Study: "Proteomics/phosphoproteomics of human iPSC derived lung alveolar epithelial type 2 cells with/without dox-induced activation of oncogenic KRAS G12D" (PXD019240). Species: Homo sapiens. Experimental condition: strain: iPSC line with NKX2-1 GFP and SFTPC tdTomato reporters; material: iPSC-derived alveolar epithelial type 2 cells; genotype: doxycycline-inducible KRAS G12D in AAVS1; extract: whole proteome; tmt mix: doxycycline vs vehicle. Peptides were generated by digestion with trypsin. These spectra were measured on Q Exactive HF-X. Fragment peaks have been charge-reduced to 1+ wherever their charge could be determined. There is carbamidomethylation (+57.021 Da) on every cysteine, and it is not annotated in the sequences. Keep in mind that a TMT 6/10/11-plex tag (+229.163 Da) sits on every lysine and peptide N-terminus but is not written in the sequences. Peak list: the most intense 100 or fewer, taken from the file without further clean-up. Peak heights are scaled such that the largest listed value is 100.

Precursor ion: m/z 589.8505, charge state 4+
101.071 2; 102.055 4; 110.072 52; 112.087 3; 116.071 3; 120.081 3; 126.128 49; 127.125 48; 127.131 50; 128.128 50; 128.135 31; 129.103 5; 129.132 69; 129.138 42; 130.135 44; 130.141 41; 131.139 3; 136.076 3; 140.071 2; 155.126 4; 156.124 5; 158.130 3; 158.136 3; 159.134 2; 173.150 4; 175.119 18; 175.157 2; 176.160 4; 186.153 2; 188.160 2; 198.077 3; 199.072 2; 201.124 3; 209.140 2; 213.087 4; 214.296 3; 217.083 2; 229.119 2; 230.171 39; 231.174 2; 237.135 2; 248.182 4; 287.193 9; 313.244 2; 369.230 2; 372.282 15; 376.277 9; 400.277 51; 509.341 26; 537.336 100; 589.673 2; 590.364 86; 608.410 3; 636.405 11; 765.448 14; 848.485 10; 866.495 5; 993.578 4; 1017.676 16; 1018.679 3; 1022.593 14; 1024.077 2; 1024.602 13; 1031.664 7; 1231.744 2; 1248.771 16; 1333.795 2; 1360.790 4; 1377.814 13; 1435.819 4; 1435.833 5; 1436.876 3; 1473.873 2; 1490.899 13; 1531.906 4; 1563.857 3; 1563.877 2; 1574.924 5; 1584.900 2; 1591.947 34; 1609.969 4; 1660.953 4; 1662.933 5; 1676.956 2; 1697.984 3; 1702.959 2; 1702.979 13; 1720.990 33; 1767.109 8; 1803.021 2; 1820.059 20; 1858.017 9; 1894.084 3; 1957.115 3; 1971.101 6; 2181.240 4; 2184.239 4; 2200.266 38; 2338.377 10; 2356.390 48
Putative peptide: GIHVETLETEKKER, 99%
Molecular formula: C95[13C]12H181N24[15N]3O31
Monoisotopic mass: 2355.3730 Da
Precursor error: -0.1 ppm
Matched intensity: 74%
Backbone bonds with an ion: 10 of 13
From protein: Poly(A)-specific ribonuclease PARN (PARN, O95453)
Protein's organism: Homo sapiens
Residues whose order the peaks leave open: T9-K11, K12-E13
Peaks accounted for: 102.055 -> imm. E, 110.072 -> imm. H, 112.087 -> imm. R-NH3, 126.128 -> reporter, 127.125 -> reporter, 127.131 -> reporter, 128.128 -> reporter, 128.135 -> reporter, 129.132 -> reporter, 129.138 -> reporter, 130.135 -> reporter, 130.141 -> reporter, 131.139 -> reporter, 175.119 -> y1, 201.124 -> internal VE-CO, 209.140 -> internal HV-CO, 229.119 -> internal VE, 230.171 -> intact tag, 231.174 -> intact tag isotope, 237.135 -> internal HV, 287.193 -> b1, 372.282 -> a2, 400.277 -> b2, 509.341 -> a3, 537.336 -> b3, 608.410 -> a4, 636.405 -> b4, 765.448 -> b5, 848.485 -> b11²⁺, 866.495 -> b6, 1231.744 -> y6-NH3, 1248.771 -> y6, 1360.790 -> y7-NH3, 1377.814 -> y7, 1473.873 -> y8-NH3, 1490.899 -> y8, 1574.924 -> y9-NH3, 1591.947 -> y9, 1702.979 -> y10-H2O, 1720.990 -> y10, 1803.021 -> y11-NH3, 1820.059 -> y11, 1957.115 -> y12, 2356.390 -> precursor